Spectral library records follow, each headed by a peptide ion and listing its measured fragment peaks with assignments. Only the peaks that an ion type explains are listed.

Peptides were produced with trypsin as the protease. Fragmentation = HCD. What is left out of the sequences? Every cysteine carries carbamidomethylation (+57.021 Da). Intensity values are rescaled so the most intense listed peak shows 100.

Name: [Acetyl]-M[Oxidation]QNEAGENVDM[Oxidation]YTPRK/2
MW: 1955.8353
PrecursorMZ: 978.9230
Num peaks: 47
129.101 4 y1-H2O
190.052 25 b1
215.112 5 int(QN-CO)
226.081 7 int(NE-H2O)
243.107 16 int(QN)
244.091 7 int(NE)
315.127 7 int(NEA)
318.110 8 b2
354.139 4 int(QNE-H2O)
368.155 6 b3-CH4SO
372.149 17 int(QNE)
400.264 42 y3
432.152 14 b3
443.187 9 int(QNEA)
497.197 13 b4-CH4SO
501.311 23 y4
544.167 4 b4-NH3
561.194 37 b4
568.234 4 b5-CH4SO
615.207 5 b5-NH3
632.232 8 b5
664.375 10 y5
698.828 5 y12 2+
747.414 10 y6-CH4SO
811.408 19 y6
820.363 6 y14 2+
862.442 10 y7-CH4SO
875.395 7 y15-H2O 2+
875.888 11 y15-NH3 2+
884.400 11 y15 2+
926.436 20 y7
946.922 100 parent-CH4SO 2+
967.402 4 b9-CH4SO
969.923 8 parent-H2O 2+
970.410 11 parent-NH3 2+
1025.501 8 y8
1031.401 10 b9
1075.551 10 y9-CH4SO
1139.547 22 y9
1204.585 5 y10-CH4SO
1261.609 25 y11-CH4SO
1268.586 10 y10
1325.610 43 y11
1396.647 33 y12
1525.691 9 y13
1575.740 4 y14-CH4SO
1639.741 7 y14
Estimated confidence: 99%

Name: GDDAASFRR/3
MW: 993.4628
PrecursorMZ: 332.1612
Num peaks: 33
120.081 4 immonium F
141.066 2 int(AS-H2O)
143.082 5 int(AA)
145.061 19 a2
159.077 18 int(AS)
173.055 20 b2
175.119 22 y1
187.071 15 int(DA)
203.065 4 int(DD-CO)
231.061 7 int(DD)
239.648 2 y3 2+
258.110 2 int(DAA)
270.072 2 b3-H2O
274.650 2 y4-NH3 2+
283.164 18 y4 2+
288.082 5 b3
309.675 2 y5-H2O 2+
310.169 2 y5-NH3 2+
318.681 44 y5 2+
345.194 2 y6-H2O 2+
345.691 2 y6-NH3 2+
354.200 100 y6 2+
402.709 9 y7-H2O 2+
403.205 4 y7-NH3 2+
411.714 88 y7 2+
460.221 7 y8-H2O 2+
461.265 2 y3-NH3
469.228 8 y8 2+
478.288 2 y3
548.294 20 y4-NH3
565.318 5 y4
619.331 13 y5-NH3
636.352 2 y5
Estimated confidence: 99%

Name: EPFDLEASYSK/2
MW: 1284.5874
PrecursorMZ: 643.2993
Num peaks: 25
120.081 100 immonium F
129.102 39 y1-H2O
130.086 13 y1-NH3
136.076 52 immonium Y
147.113 23 y1
199.108 9 a2
201.123 17 int(DL-CO)
209.092 30 b2-H2O
215.139 9 int(LE-CO)
229.118 11 int(DL)
234.145 28 y2
235.108 10 int(FD-CO)
243.134 10 int(LE)
263.103 33 int(FD)
397.212 15 y3
471.188 71 b4-H2O
484.239 27 y4
555.277 49 y5
584.275 12 b5-H2O
666.309 13 y6-H2O
684.320 59 y6
797.406 38 y7
894.426 9 y8-H2O
912.431 39 y8
1059.496 23 y9
Estimated confidence: 99%

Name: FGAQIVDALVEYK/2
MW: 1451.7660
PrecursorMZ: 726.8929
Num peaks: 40
120.081 83 immonium F
129.066 14 int(GA)
129.102 35 y1-H2O
130.086 14 y1-NH3
136.076 30 immonium Y
147.113 24 y1
177.102 11 a2
185.165 14 int(IV-CO)
200.103 36 int(AQ)
201.123 9 int(VE-CO)
205.097 69 b2
213.159 9 int(IV)
214.155 7 int(QI-CO)
229.117 10 int(VE)
242.149 7 int(QI)
257.124 24 int(GAQ)
276.134 34 b3
286.139 9 int(VDA)
300.153 10 int(DAL)
310.175 38 y2
328.186 6 int(IVD)
370.209 9 int(GAQI)
376.195 9 a4
387.167 8 b4-NH3
399.223 21 int(IVDA)
404.192 41 b4
421.207 21 y3-H2O
439.220 30 y3
489.284 14 a5
517.276 14 b5
538.287 24 y4
580.322 15 y10-H2O 2+
651.371 14 y5
722.407 28 y6
837.434 51 y7
936.503 100 y8
1049.588 53 y9
1160.619 12 y10-NH3
1177.651 10 y10
1305.692 7 y12
Estimated confidence: 99%

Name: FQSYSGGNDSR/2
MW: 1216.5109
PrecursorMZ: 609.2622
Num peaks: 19
120.081 65 immonium F
136.075 5 immonium Y
175.119 4 y1
216.097 1 int(QS)
248.136 1 a2
259.109 16 b2-NH3
262.151 28 y2
276.134 33 b2
345.154 7 b3-H2O
363.166 7 b3
526.719 4 y10-H2O 2+
548.243 2 y5
605.262 16 y6
692.296 32 y7
855.357 24 y8
924.378 6 y9-H2O
925.364 2 y9-NH3
942.390 100 y9
1053.419 8 y10-NH3
Estimated confidence: 99%